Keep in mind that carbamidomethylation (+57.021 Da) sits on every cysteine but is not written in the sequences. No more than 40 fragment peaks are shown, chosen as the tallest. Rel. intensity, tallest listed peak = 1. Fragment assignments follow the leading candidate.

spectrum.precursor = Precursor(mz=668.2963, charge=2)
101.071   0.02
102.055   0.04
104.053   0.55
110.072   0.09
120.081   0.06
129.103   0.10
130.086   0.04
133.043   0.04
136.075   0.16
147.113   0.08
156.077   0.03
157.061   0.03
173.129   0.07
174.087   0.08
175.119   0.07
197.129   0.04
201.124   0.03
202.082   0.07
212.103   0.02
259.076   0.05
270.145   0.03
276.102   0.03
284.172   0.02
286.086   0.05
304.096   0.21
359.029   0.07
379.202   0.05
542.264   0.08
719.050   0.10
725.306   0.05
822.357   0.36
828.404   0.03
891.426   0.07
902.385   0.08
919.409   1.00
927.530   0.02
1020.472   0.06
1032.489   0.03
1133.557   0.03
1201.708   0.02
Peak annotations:
| m/z | ion |
|---|---|
| 175.119 | y1 |
| 725.306 | y5 |
| 822.357 | y6 |
| 919.409 | y7 |
| 1032.489 | y8 |
| 304.096 | b3 |
| 902.385 | y7-NH3 |
| 286.086 | b3-H2O |
| 276.102 | a3 |
| 212.103 | internal-PN |
| 102.055 | immonium E |
| 104.053 | immonium M |
| 120.081 | immonium F |
| 133.043 | immonium C(cam) |
Assignment: DGMLPPNFCER
Probability: 0.99
Theoretical neutral mass: 1334.5747 Da; Precursor mass error: +2.5 ppm; Matched intensity: 64%; Cleavages seen: 5 of 10; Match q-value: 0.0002; Protein: 40S ribosomal protein S21 (G4VQS2); Location: 77-87; Measured neutral mass: 1334.578 Da
Another precursor seems to contribute: NSLESYVYTMK (2+), giving y1 147.113, b2 202.082, y3 379.202, y4 542.264, y7 891.426, y8 1020.472, y9 1133.557

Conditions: Origin (species): Schistosoma mansoni. Experimental condition: material: esophageal fragment; time: adult, 45 days after mouse infection. The sample was digested using trypsin.